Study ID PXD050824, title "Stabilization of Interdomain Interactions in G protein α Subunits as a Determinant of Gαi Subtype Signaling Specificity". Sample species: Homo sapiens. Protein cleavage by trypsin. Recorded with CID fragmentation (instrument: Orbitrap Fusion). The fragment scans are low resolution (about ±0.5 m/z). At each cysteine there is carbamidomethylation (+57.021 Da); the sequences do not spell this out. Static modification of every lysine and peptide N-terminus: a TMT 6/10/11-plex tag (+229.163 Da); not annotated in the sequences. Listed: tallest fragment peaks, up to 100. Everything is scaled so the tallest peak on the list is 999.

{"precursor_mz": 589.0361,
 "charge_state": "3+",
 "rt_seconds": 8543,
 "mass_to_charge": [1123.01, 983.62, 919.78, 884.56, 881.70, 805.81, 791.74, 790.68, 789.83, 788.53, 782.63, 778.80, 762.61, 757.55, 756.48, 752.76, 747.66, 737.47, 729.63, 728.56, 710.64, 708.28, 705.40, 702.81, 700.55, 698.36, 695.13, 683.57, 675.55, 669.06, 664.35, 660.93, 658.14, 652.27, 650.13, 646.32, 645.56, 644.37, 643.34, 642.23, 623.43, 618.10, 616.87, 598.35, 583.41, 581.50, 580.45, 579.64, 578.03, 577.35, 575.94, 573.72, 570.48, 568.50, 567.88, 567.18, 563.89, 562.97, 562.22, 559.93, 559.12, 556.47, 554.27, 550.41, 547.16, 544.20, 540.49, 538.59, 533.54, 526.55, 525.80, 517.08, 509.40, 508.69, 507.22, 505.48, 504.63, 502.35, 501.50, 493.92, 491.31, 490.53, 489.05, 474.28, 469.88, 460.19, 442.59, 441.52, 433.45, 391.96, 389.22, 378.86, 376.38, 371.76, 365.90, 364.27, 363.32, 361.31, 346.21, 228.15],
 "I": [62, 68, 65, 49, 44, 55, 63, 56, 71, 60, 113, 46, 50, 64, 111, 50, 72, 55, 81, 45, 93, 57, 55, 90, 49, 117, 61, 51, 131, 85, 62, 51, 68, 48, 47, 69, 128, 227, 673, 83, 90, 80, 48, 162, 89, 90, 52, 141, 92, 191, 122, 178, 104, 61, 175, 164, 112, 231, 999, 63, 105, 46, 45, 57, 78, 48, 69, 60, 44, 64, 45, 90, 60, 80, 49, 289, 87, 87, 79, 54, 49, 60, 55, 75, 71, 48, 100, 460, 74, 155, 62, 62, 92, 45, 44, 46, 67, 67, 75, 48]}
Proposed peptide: LVNILVQLPLSGNR, probability 90%
Calculated monoisotopic mass: 1764.0824 Da | Share of listed intensity explained: 34% | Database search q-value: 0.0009 | Protein: Dual E2 ubiquitin-conjugating enzyme/E3 ubiquitin-protein ligase BIRC6 (BIRC6, Q9NR09) | Location: 2925-2938 | Species: Homo sapiens
What each peak is: y3 = 346.21 | y7++ = 378.86 | b6++ = 441.52 | b7++ = 505.48 | b3 = 556.47 | b8++ = 562.22 | parent-H2O+++ = 583.41 | y6 = 643.34 | y6 M+1 = 644.37 | b11++ = 710.64 | y7 = 756.48 | y7 M+1 = 757.55 | b5 = 782.63 | b6 = 881.70 | y8 = 884.56 | y9 = 983.62